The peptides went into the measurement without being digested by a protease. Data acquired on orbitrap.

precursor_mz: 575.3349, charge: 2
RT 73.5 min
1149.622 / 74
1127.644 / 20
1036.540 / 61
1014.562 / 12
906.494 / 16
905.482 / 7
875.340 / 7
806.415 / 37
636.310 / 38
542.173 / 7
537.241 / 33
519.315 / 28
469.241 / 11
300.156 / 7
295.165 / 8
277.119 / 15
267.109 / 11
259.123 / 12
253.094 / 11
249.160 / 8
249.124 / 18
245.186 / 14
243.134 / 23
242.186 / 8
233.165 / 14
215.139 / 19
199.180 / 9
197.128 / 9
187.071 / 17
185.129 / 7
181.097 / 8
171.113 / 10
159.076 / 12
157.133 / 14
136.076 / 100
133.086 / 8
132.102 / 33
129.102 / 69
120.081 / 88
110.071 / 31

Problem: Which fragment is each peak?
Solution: 132.10 y1 +L; 245.19 y2 +L; 267.11 b2 +HE; 537.24 b5 +AQA; 636.31 b6 +V; 806.42 b8 +LG; 905.48 b9 +V; 110.07 immonium H

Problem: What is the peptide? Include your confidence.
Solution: HEAQAVLGVLL
Certainty: 99%

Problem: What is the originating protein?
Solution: Transducin beta-like protein 3 (TBL3, Q12788), residues 729 to 739.